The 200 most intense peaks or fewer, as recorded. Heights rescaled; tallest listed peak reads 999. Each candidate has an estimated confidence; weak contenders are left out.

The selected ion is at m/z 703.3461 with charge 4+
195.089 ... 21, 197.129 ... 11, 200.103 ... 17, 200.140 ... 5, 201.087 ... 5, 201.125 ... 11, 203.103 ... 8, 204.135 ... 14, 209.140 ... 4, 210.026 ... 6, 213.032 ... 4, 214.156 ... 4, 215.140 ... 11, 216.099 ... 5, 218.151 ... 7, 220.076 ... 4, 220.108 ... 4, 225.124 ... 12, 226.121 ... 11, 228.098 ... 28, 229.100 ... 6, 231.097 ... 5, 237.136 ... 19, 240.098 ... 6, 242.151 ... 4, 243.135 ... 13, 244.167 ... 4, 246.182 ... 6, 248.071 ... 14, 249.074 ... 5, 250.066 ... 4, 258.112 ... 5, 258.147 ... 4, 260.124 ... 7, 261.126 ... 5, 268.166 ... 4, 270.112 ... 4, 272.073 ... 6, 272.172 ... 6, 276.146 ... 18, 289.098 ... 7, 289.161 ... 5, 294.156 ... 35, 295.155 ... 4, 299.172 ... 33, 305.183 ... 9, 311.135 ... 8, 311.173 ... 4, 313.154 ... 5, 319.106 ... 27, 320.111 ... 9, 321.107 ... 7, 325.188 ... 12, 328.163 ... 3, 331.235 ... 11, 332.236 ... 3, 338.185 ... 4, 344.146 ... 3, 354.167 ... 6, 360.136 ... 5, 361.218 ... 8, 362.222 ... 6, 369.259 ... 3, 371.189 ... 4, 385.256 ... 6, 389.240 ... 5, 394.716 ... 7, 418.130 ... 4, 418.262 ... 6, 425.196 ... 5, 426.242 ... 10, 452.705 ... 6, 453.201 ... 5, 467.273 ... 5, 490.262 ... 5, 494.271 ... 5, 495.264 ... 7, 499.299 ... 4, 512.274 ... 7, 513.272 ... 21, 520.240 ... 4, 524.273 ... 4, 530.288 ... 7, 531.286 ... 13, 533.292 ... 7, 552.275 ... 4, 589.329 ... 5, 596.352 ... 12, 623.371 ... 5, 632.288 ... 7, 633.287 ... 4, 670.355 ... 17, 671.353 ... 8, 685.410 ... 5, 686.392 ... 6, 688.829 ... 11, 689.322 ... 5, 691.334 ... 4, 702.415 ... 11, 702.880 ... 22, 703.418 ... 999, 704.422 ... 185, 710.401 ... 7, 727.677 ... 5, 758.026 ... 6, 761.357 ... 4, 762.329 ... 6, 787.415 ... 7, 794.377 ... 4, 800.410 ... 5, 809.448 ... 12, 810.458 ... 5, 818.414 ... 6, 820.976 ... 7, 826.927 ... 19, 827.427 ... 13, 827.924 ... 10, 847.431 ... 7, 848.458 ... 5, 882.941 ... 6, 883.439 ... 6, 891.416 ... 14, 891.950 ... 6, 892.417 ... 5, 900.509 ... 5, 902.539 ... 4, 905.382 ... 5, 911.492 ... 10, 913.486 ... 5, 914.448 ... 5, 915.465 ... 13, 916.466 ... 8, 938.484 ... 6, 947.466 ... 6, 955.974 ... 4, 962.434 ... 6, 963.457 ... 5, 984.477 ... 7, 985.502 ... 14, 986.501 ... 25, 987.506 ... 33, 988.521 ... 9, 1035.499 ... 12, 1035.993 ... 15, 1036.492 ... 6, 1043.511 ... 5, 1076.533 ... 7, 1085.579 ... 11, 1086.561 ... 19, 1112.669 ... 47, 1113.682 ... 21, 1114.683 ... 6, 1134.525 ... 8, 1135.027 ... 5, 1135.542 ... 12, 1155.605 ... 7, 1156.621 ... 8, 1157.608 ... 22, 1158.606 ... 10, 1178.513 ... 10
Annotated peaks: y2 204.135 | y3 305.183 | y4 418.262 | y5 533.292 | y6 670.355 | y8 911.492 | y15++ 891.950 | y16++ 955.974 | y19++ 1135.542 | b3 299.172 | y4-NH3++ 201.125 | y5-H2O++ 258.147 | y14-H2O++ 818.414 | y15-H2O++ 882.941 | y16-NH3++ 947.466 | b5-NH3 524.273 | y6 M+1 671.353 | y15-H2O++ M+1 883.439
Ranked matches:
  VAQLEAQC(cam)QEPC(cam)K(ac)DTVQIHDITGK | very low
Precursor neutral mass: 2809.355 Da

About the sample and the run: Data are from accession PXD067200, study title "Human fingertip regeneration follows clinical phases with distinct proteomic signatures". This sample is of Homo sapiens origin. Experimental condition: material: wound fluid; clinical group: fingertip amputation wound; treatment: silicone finger cap. Proteolysis: trypsin. Analysis was carried out on Q Exactive HF.